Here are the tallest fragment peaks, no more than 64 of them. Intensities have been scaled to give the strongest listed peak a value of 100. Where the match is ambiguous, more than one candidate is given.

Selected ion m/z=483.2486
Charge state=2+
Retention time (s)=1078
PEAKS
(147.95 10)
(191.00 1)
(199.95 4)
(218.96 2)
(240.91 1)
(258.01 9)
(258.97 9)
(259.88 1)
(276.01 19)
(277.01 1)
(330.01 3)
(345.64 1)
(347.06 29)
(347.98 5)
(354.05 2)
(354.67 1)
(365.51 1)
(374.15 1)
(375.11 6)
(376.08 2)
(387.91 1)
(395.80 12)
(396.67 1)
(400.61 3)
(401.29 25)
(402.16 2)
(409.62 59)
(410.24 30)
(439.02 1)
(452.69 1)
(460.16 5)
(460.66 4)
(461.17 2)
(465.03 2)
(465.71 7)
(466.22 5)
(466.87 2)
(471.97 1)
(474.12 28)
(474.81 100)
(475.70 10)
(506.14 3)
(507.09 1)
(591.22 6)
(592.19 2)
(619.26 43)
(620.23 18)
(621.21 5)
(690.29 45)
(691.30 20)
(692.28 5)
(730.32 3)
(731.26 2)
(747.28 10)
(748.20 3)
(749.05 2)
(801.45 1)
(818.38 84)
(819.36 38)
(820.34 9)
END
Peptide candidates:
- M[+15.9949]PFNNAKK (20%)
- FLNEDISK (15%)
More than one sequence is compatible with the scan.
Peak labels, taking the likeliest candidate: 375.11 = b(3)-NH3; 376.08 = b(3)-NH3 iso1; 409.62 = y(7) 2+; 460.16 = y(4); 474.12 = precursor-H2O 2+; 506.14 = b(4); 507.09 = b(4) iso1; 620.23 = b(5); 621.21 = b(5) iso1; 691.30 = b(6); 692.28 = b(6) iso1; 818.38 = y(7)

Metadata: Sample: Homo sapiens. The peptides result from digestion with trypsin. Acquisition was done on LTQ Orbitrap Velos. MS2 resolution: low (0.5 m/z tolerance).